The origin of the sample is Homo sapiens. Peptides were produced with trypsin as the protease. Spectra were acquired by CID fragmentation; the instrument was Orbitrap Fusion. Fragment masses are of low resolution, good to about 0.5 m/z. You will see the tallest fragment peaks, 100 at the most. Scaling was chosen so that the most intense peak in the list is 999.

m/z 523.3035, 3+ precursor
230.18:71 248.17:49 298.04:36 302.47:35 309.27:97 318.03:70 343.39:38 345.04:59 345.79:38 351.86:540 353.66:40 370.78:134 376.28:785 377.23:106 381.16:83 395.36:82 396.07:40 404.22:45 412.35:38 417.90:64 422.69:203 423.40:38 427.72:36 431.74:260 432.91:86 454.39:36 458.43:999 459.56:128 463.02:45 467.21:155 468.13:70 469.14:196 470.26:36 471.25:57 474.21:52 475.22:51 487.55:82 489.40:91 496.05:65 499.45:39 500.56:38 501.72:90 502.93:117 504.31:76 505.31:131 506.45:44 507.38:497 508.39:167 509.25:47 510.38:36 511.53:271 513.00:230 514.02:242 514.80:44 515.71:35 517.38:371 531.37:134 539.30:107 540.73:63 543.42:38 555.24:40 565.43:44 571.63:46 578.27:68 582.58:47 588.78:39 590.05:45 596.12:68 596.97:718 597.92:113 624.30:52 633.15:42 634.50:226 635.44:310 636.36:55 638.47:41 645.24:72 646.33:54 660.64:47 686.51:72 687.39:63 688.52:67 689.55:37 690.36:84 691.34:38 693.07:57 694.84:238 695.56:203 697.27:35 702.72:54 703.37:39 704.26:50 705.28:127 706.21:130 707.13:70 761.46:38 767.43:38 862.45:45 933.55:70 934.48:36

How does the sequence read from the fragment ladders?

Given a precursor m/z of 523.3035 and a charge of 3+, the neutral mass equals 1566.889 Da.

Start at 19.018 (water plus a proton) and follow the y series from the C-terminus:
y1 376.28: +357.26 = K(+229.16)
y2 507.38: +131.10 = M
y3 635.44: +128.06 = Q
y4 706.21: +70.77 = A
Delta mass, final y ion to intact peptide (MH+): 861.69 = a gap (residues unknown)

b ladder as read from the N-terminus, with a proton (1.007) as the base:
b ion 543.42: +542.41 = a gap (residues unknown)
b ion 690.36: +146.94 = possibly F, or M(+15.99)
b ion 761.46: +71.10 = A
b ion 862.45: +100.99 = T
b ion 933.55: +71.10 = A
Going from the last b ion to the whole peptide (MH+ minus water): 616.34 = a gap (residues unknown)

The steps fix (542.41 Da)(146.94 Da)ATAQMK[TMT6plex], where a mass stands for residues that they leave open.

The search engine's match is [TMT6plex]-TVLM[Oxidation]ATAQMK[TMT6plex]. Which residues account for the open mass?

[TMT6plex]-TVL weighs 542.363, for the gap of 542.41.
M[Oxidation] weighs 147.035, for the gap of 146.94.
Its calculated mass is 1566.888 Da, and the precursor gives 1566.889.

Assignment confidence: 0.99
Labelled peaks: [(376.28, "y1"), (507.38, "y2"), (635.44, "y3"), (706.21, "y4"), (543.42, "b3"), (690.36, "b4"), (761.46, "b5"), (381.16, "b5++"), (862.45, "b6"), (431.74, "b6++"), (933.55, "b7"), (467.21, "b7++"), (531.37, "b8++"), (596.97, "b9++"), (489.40, "y2-H2O"), (395.36, "y5-H2O++"), (458.43, "b7-H2O++"), (517.38, "prec-H2O+++"), (377.23, "y1 iso1"), (508.39, "y2 iso1"), (636.36, "y3 iso1"), (691.34, "b4 iso1"), (707.13, "y4 iso1"), (934.48, "b7 iso1")]